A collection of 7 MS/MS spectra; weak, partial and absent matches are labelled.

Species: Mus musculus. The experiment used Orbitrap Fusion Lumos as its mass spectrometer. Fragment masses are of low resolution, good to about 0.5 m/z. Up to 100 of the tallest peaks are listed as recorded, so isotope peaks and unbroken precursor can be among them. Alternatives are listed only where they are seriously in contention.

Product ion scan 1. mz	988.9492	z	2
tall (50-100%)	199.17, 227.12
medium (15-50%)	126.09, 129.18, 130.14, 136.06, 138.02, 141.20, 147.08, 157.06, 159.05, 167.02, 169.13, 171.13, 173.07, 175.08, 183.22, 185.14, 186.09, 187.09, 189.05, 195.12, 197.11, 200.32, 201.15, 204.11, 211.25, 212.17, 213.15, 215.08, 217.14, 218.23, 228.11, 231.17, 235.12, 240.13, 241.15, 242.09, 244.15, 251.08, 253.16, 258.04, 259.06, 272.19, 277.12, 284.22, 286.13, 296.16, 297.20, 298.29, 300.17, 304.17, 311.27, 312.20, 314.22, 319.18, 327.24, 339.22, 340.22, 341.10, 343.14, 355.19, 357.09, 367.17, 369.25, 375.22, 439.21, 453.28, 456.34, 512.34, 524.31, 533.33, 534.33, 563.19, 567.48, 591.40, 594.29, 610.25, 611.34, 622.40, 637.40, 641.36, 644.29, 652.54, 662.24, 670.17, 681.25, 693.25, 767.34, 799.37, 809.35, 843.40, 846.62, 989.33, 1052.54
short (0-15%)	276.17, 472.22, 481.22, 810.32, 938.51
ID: LISESS[Phospho]PMNEFETLTAK
Match confidence: 70%
Also possible: LISES[Phospho]SPMNEFETLTAK - 25%
The site of the modification is ambiguous.
Species: Mus musculus
Identified fragments for the first candidate:
147.08  y1
199.17  a2
201.15  y2-17
227.12  b2
286.13  a3
296.16  b3-18
314.22  b3
319.18  y3
512.34  b5-18
533.33  y5
662.24  y6
809.35  y7
938.51  y8
1052.54  y9

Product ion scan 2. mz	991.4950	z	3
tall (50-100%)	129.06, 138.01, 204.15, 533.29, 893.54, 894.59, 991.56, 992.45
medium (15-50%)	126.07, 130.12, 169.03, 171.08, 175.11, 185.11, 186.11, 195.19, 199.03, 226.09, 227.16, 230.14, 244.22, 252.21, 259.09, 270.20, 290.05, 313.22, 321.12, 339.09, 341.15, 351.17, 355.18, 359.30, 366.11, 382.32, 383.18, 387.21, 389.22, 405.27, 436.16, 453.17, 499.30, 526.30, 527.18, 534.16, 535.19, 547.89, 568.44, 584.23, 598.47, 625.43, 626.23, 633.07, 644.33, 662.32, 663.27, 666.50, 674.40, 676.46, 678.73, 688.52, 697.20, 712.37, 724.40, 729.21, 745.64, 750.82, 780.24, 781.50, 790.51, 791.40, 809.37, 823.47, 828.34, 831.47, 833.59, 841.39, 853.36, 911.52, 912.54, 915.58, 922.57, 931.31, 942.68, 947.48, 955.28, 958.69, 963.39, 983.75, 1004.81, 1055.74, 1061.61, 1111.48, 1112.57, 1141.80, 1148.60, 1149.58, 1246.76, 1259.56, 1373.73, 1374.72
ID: unassigned

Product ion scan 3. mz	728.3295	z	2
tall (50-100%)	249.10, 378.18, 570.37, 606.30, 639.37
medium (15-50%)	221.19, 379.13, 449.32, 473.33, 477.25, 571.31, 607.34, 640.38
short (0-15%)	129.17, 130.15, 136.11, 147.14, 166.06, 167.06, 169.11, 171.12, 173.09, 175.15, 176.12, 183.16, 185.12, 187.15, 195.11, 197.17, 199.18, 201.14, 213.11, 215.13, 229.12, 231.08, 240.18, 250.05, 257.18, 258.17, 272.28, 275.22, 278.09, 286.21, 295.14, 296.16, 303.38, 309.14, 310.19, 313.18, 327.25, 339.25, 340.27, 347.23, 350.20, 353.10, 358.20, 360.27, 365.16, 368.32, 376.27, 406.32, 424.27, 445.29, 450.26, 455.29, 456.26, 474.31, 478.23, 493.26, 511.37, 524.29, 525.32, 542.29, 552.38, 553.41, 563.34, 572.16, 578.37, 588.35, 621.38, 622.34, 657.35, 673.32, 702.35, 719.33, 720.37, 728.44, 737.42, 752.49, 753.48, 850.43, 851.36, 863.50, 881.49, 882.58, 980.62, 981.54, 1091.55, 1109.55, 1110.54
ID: [Gln->pyro-Glu]-QHEVEIPS[Phospho]PTQK
Match confidence: 98%
Precursor mass error: +0.1 ppm | Matched intensity: 62% | Species: Mus musculus
Identified fragments:
129.17  y1-18
147.14  y1
221.19  a2
231.08  b2-18
249.10  b2
257.18  y2-18
258.17  y2-17
275.22  y2
350.20  a3
358.20  y3-18
376.27  y3
378.18  b3
379.13  b3 isotope
449.32  a4
455.29  y4-18
473.33  y4
474.31  y4 isotope
477.25  b4
478.23  b4 isotope
542.29  y5-98
578.37  a5
588.35  b5-18
606.30  b5
607.34  b5 isotope
639.37  y6-98
702.35  b6-17
737.42  y6
752.49  y7-98
753.48  y7-98 isotope
850.43  y7
881.49  y8-98
882.58  y8-98 isotope
980.62  y9-98
1109.55  y10-98
1110.54  y10-98 isotope

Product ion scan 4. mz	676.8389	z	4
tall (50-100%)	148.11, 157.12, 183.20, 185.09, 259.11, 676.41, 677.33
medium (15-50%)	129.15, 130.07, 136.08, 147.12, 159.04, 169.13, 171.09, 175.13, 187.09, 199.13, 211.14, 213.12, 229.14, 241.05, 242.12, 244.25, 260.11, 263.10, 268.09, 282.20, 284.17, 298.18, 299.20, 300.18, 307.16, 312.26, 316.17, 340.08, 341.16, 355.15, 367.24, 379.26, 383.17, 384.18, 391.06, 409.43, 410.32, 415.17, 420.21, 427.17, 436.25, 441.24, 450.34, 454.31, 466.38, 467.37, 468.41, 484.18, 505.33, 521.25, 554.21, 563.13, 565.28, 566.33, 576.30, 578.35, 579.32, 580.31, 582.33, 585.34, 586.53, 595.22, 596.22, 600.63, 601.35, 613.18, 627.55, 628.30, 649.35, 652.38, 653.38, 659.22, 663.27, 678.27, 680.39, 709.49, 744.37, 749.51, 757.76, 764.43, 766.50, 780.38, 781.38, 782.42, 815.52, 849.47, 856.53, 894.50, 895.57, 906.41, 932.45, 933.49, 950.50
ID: ALDPAPLAQPTPLGSVQTS[Phospho]PELEHR
Match confidence: 85%
Also possible: ALDPAPLAQPTPLGSVQT[Phospho]SPELEHR - 5%; ALDPAPLAQPTPLGS[Phospho]VQTSPELEHR - 5%
The site of the modification is ambiguous.
Precursor mass error: -0.2 ppm | Matched intensity: 18% | Species: Mus musculus
Identified fragments for the first candidate:
157.12  a2 or y1-18
175.13  y1
185.09  b2
300.18  b3
312.26  y2
379.26  b4-18
441.24  y3
554.21  y4
565.28  b6
566.33  b6 isotope
652.38  prec-98^4
749.51  b8
780.38  y6
815.52  y14^2
849.47  y7-98 or a9
950.50  y8-98

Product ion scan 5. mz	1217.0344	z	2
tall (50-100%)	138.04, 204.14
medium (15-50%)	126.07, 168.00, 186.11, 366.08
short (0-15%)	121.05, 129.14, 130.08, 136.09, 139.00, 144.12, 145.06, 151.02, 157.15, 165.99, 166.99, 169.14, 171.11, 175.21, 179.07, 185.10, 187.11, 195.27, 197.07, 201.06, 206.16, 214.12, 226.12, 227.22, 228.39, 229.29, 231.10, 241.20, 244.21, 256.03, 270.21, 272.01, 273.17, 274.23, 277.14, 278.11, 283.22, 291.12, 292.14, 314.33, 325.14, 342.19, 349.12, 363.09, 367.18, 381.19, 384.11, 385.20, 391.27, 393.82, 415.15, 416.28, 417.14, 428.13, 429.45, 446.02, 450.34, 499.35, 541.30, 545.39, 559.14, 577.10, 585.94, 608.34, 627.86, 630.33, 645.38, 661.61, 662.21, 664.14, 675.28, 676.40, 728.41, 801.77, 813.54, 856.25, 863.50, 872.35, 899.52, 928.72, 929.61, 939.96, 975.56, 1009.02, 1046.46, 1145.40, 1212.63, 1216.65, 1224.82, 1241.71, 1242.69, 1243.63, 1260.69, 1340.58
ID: no reliable match

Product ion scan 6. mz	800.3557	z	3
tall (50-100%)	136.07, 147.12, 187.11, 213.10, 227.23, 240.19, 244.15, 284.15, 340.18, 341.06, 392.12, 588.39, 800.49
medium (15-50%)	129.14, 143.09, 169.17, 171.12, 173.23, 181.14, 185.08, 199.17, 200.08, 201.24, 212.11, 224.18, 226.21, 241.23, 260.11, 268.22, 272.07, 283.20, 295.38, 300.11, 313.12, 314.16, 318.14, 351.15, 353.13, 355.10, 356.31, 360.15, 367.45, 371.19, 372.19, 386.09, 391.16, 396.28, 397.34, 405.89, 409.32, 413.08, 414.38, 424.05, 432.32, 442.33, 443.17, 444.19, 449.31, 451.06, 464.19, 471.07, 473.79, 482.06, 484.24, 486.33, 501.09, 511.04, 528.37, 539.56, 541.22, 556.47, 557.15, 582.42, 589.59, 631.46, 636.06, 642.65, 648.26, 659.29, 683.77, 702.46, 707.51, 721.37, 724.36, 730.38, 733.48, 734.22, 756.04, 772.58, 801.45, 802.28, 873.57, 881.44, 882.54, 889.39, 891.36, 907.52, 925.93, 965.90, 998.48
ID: unassigned

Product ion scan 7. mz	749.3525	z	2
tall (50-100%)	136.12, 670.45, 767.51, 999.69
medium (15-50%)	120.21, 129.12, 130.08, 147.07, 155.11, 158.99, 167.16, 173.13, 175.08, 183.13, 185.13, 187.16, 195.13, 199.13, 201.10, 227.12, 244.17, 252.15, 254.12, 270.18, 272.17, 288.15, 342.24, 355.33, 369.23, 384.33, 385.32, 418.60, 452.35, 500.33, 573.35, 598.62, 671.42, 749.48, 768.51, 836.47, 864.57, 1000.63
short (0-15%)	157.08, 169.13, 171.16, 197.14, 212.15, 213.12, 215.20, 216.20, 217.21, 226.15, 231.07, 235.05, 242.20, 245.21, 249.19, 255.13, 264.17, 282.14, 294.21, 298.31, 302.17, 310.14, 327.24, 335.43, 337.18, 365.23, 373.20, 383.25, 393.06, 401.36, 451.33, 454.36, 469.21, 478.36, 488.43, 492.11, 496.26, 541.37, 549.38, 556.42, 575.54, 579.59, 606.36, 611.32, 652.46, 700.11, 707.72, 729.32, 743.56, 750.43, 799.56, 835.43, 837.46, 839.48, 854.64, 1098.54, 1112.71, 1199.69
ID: EASLYS[Phospho]PPSTLPR
Match confidence: 99%
Precursor mass error: -0.5 ppm | Matched intensity: 36% | Species: Mus musculus
Identified fragments:
136.12  imm(Y)
157.08  y1-18
173.13  a2
175.08  y1
183.13  b2-18
201.10  b2
270.18  b3-18
272.17  y2
288.15  b3
373.20  a4
383.25  b4-18
401.36  b4
549.38  y9^2
573.35  y5
670.45  y6
671.42  y6 isotope
767.51  y7
768.51  y7 isotope
836.47  y8-98
837.46  y8-98 isotope
1112.71  y10-98
1199.69  y11-98